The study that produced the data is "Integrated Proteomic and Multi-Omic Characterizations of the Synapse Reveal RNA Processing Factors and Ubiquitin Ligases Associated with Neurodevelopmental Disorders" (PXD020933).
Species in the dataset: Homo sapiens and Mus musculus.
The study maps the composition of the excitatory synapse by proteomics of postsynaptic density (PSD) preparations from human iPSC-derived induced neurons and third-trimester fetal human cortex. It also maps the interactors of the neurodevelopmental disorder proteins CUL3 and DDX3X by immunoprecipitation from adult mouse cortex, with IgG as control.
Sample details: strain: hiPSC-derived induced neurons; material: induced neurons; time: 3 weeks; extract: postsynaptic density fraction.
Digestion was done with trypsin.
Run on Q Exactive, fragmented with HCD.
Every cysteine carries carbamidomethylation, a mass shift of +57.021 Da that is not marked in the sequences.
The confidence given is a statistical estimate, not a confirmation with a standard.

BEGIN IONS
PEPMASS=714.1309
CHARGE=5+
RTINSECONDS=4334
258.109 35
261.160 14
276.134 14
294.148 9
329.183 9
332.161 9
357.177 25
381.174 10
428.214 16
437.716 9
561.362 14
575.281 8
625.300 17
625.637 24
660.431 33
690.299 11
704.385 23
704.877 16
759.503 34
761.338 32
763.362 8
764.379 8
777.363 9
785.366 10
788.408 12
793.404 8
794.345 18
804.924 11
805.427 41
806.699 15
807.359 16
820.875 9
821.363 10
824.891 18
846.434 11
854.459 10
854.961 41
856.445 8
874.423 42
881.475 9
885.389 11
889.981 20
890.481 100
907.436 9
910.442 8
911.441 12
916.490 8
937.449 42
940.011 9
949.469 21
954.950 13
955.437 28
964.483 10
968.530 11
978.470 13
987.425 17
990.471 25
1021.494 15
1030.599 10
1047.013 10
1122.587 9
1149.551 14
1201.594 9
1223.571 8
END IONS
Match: FRCPEALFQPSFLGM[Oxidation]ESCGIHETTFNSIM[Oxidation]K (prob. 90%)
Mods: oxidation on M15 and oxidation on M29 | Formula: C156H236N40O48S4 | Monoisotopic mass: 3565.6139 Da | Precursor error: +1.2 ppm | Backbone bonds with an ion: 11 of 29 | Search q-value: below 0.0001 | Measured neutral mass: 3565.618 Da | Order not fixed by the main ion series: F1-E5, P10-L13, G14-M15, C18-I20, H21-I28, M29-K30
Ion assignments: y2 294.15; y10 1223.57; y13²⁺ 777.36; y14²⁺ 820.88; y15²⁺ 885.39; y17²⁺ 987.43; y21³⁺ 806.70; b5 690.30; b6 761.34; b6²⁺ 381.17; b7 874.42; b7²⁺ 437.72; b8 1021.49; b9 1149.55; b9²⁺ 575.28; b16-H2O²⁺ 954.95; b16-NH3²⁺ 955.44; a7 846.43; int(PSF) 332.16